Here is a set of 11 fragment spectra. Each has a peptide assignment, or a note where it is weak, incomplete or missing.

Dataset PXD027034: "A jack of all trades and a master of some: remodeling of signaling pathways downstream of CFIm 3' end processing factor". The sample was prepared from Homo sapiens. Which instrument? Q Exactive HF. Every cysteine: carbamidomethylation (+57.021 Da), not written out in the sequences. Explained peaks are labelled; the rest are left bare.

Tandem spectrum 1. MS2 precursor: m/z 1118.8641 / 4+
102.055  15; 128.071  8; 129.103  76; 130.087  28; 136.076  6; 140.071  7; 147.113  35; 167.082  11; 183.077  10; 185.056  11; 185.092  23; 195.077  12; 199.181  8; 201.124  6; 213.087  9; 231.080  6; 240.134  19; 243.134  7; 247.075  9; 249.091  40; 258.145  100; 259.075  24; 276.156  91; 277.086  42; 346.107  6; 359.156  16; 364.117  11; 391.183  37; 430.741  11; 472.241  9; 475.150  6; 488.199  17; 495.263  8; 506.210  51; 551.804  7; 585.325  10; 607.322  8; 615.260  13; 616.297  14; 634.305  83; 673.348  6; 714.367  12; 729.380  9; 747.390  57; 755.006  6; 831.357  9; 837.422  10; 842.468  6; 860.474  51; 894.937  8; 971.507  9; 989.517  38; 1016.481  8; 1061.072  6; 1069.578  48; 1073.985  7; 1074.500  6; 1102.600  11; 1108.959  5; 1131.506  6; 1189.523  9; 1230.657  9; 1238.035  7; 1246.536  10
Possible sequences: not identified

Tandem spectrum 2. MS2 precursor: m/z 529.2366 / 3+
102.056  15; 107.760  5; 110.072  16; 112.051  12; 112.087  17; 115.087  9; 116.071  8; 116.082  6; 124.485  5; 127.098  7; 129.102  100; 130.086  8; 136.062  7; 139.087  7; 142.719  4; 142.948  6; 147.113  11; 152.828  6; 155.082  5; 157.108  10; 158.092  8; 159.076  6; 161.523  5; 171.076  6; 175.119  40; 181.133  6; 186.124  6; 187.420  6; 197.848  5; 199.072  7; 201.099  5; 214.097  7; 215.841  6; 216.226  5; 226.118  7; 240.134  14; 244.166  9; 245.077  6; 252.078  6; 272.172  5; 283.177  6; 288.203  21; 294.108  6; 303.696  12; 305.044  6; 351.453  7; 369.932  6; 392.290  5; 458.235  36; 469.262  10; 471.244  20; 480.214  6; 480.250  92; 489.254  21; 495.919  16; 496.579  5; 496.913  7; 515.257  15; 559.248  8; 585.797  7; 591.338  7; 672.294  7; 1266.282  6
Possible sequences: unknown

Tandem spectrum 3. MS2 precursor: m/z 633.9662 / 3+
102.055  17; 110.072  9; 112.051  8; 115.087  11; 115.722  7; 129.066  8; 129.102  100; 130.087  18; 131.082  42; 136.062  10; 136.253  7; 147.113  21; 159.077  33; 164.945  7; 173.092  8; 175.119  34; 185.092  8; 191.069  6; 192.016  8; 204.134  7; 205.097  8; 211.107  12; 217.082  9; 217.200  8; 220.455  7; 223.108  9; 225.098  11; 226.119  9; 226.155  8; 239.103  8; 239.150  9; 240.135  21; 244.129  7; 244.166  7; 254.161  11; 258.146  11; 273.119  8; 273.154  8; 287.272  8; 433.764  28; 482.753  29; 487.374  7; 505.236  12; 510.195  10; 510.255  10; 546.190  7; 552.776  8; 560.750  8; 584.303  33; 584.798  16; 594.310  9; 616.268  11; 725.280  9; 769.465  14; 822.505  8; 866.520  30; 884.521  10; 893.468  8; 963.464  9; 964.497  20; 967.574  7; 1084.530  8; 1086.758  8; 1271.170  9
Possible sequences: none found

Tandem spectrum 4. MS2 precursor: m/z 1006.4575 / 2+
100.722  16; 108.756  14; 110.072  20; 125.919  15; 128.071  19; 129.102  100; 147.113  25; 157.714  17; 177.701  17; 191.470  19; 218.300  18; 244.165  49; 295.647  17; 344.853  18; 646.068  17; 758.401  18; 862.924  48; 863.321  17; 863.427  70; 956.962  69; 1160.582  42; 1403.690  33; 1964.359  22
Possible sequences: no reliable match

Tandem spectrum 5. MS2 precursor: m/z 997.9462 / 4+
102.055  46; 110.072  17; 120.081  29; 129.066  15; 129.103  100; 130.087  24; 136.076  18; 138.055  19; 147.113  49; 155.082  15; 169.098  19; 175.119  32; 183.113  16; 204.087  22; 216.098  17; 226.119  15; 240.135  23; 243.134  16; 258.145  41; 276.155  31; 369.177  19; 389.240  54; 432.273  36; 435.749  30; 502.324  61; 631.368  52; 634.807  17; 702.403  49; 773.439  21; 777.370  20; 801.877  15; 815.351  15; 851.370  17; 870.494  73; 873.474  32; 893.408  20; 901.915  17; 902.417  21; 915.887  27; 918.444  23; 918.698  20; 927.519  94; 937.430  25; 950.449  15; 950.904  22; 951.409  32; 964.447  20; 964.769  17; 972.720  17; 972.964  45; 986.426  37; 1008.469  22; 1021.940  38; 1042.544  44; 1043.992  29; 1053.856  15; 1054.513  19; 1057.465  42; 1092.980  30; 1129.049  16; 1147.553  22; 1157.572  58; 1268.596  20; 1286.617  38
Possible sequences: no confident match

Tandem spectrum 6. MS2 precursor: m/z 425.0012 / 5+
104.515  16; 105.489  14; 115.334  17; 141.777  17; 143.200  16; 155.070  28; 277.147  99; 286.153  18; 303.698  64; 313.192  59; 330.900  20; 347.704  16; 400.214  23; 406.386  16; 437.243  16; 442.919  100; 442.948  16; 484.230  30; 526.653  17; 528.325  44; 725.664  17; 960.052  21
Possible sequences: unassigned

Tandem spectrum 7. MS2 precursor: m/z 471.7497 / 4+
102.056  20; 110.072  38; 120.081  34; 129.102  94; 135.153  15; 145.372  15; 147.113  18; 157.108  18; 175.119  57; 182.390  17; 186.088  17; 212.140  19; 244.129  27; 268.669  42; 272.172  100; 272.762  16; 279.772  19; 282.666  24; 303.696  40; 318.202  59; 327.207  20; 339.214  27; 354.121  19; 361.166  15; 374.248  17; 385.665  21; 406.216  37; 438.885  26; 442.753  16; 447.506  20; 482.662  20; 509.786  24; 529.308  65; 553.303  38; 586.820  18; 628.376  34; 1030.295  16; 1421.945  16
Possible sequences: unidentified

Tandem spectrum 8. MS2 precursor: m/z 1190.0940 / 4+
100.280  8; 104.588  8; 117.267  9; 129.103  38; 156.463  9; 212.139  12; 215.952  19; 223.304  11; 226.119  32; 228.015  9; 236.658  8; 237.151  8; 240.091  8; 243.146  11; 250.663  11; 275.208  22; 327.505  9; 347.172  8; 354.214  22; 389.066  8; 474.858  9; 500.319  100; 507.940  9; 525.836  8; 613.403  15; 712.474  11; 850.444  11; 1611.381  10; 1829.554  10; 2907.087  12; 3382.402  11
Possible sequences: no reliable match

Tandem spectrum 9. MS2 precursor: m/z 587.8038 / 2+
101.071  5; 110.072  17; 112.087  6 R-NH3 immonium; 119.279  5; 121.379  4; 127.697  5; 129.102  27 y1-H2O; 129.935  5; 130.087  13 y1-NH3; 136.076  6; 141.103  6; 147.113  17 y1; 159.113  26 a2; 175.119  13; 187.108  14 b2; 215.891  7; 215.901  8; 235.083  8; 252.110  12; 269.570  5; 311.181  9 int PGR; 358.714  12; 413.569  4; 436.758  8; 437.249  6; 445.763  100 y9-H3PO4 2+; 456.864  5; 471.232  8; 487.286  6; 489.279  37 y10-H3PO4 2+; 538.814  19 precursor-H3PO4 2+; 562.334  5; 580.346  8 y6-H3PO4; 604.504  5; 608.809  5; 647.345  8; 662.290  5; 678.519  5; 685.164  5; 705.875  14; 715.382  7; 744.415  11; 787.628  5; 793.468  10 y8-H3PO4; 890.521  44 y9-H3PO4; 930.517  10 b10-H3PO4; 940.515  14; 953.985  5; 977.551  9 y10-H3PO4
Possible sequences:
  VSPGRPPGS[Phospho]IK (0.99)
Mods: phosphorylation on S9
Calculated monoisotopic mass: 1173.5907 Da
Bonds covered: 2 of 10

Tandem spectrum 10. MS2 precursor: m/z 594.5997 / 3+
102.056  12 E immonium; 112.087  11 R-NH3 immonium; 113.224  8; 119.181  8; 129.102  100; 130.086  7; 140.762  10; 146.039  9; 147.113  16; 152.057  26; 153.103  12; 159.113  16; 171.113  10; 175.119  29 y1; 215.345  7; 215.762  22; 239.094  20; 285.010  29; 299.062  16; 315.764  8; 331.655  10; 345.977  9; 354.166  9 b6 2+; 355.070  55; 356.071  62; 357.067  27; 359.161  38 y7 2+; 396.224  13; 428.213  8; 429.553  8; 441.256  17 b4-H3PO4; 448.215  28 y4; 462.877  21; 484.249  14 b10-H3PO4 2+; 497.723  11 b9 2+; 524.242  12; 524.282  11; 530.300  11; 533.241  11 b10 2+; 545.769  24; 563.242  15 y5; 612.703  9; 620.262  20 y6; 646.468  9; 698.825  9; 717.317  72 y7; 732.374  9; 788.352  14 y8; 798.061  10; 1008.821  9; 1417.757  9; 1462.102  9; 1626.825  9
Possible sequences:
  KSRS[Phospho]PASAEAPGDSGER (0.80)
  KS[Phospho]RSPASAEAPGDSGER (0.15)

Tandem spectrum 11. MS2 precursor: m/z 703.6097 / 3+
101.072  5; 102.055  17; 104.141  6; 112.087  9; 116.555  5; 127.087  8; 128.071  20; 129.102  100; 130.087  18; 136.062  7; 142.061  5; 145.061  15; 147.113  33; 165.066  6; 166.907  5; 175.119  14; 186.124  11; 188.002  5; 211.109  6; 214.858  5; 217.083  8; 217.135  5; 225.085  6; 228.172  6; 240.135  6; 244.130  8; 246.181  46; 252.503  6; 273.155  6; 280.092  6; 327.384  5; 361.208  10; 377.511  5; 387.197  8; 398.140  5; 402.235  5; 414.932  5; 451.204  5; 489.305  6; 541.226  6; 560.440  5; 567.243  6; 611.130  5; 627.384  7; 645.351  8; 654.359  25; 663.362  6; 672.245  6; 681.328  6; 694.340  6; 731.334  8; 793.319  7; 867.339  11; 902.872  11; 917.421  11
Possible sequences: no peptide assigned